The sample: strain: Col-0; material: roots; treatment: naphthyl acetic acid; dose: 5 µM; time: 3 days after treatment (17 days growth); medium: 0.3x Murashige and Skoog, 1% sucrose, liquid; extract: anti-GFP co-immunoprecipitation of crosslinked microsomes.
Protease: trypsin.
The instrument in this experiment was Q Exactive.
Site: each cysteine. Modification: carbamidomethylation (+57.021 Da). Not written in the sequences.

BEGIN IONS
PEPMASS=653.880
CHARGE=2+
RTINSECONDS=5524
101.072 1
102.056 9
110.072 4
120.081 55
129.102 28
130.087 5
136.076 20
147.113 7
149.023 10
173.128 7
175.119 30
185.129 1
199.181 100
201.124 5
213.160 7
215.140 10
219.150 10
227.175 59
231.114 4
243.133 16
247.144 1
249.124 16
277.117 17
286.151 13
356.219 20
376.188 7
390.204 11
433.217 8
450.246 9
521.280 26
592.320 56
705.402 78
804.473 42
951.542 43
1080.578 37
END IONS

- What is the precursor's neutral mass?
  Computed: 1305.745 Da. Method: (m/z − 1.00728) × 2.

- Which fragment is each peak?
  101.072: imm Q, 102.056: imm E, 120.081: imm F, 175.119: y1+, 185.129: internal-LA, 199.181: a2+, 213.160: internal-VL, 215.140: internal-LE-CO, 219.150: internal-FV-CO, 227.175: b2+, 243.133: internal-LE, 247.144: internal-FV, 249.124: internal-EF-CO, 277.117: internal-EF, 286.151: y2-NH3+, 356.219: b3+, 376.188: internal-EFV, 390.204: internal-LEF, 433.217: y3-NH3+, 450.246: y3+, 521.280: y4+, 592.320: y5+, 705.402: y6+, 804.473: y7+, 951.542: y8+, 1080.578: y9+

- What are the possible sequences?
    LLEFVLAAFQR: near certain, 99%

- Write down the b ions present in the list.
  b2 and b3.